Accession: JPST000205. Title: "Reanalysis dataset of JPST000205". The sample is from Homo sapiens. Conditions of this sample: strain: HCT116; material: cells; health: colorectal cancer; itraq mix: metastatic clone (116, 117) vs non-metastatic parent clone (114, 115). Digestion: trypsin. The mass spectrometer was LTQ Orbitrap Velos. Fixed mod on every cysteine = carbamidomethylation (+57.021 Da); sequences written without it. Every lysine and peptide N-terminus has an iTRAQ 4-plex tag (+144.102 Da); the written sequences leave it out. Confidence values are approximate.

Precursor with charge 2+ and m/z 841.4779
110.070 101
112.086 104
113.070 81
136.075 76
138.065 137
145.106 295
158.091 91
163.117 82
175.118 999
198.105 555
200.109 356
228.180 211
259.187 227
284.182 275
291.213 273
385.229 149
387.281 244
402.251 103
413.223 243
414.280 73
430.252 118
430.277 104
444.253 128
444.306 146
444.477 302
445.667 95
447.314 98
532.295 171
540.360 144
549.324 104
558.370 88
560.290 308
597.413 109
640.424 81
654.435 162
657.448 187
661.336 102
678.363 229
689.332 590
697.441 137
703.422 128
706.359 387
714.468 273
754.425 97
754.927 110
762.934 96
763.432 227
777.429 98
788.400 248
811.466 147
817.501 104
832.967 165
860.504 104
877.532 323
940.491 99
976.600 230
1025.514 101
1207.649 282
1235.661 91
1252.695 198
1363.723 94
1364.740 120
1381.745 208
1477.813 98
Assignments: y1 +R 175.118; y2 +K 447.314; y4 +PI 657.448; y5 +G 714.468; y6 +Y 877.532; y7 +V 976.600; y9 +FE 1252.695; y10 +E 1381.745; b2 +RE 430.252; b4 +FE 706.359; b7 +VYG 1025.514; b9 +PI 1235.661; b10++ +K 754.425; y1-NH3 158.091; y4-NH3 640.424; y5-NH3 697.441; y6-NH3 860.504; y10-H2O 1363.723; y10-NH3 1364.740; b2-NH3 413.223; b3-NH3 560.290; b4-NH3 689.332; b5-NH3 788.400; a2 402.251; a3 549.324; a4 678.363; a9 1207.649; precursor-NH3++ 832.967; int GPIK 540.360; immonium R-NH3 112.086; immonium Y 136.075; intact tag 145.106; b10++ isotope 754.927
Leading candidate: REFEVYGPIKR (0.99)
Modifications: only the fixed ones | Theoretical neutral mass: 1680.9555 Da | Cleavages seen: 8 of 10 | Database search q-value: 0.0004 | Protein match: U1 small nuclear ribonucleoprotein 70 kDa (SNRNP70, P08621) | Location: 121-131 | Taxon: Homo sapiens